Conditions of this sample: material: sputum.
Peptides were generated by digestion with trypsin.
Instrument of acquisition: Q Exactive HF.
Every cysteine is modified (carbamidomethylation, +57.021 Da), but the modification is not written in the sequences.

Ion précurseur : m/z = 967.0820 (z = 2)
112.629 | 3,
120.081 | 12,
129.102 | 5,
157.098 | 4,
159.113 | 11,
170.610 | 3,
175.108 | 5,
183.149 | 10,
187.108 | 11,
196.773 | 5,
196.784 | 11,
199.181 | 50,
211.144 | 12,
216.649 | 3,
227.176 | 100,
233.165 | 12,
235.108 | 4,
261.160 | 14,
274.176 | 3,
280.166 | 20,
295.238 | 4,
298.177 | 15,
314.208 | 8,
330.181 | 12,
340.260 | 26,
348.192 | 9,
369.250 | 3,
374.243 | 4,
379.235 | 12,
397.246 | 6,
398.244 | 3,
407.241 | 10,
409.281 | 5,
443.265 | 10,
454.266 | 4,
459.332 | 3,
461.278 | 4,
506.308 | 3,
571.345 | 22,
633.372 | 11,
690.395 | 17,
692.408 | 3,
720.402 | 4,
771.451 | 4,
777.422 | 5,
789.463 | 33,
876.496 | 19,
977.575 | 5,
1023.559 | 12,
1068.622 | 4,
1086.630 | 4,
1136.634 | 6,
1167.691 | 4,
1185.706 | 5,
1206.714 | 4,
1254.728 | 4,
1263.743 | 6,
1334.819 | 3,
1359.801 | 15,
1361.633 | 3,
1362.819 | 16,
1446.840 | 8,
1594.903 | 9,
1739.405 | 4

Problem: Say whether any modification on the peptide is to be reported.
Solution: No.

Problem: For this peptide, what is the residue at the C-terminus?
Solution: Valine, written V.

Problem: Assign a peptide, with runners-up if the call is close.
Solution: LLLFSPSVVHLGVPLSVGV
How sure: near certain, 99%

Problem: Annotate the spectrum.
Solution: [(120.08, "Imm-F"), (157.10, "y2-H2O"), (159.11, "internal-SV-CO"), (175.11, "y2"), (183.15, "internal-PL-CO"), (187.11, "internal-SV"), (199.18, "a2"), (211.14, "internal-PL"), (227.18, "b2"), (233.17, "internal-LF-CO"), (235.11, "internal-FS"), (261.16, "internal-LF"), (274.18, "y3"), (280.17, "internal-PLS-H2O"), (298.18, "internal-PLS"), (330.18, "internal-LFS-H2O"), (340.26, "b3"), (348.19, "internal-LFS"), (374.24, "internal-LLF"), (397.25, "internal-VPLS"), (407.24, "internal-VHLG"), (454.27, "internal-PLSVG"), (461.28, "internal-LLFS"), (571.35, "y6"), (633.37, "internal-PSVVHL"), (977.58, "y10"), (1206.71, "b11"), (1263.74, "b12"), (1334.82, "a13"), (1359.80, "y14"), (1362.82, "b13"), (1446.84, "y15")]

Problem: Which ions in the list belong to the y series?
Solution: y2, y3, y6, y10, y14 and y15.

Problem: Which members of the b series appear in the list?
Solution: b2, b3, b11, b12 and b13.

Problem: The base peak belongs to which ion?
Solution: Identity of m/z 227.176: b2 - the first 2 residues (LL), charge 1+.

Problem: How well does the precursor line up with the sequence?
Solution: The mass error is +2.4 ppm, as the calculated m/z is 967.0797.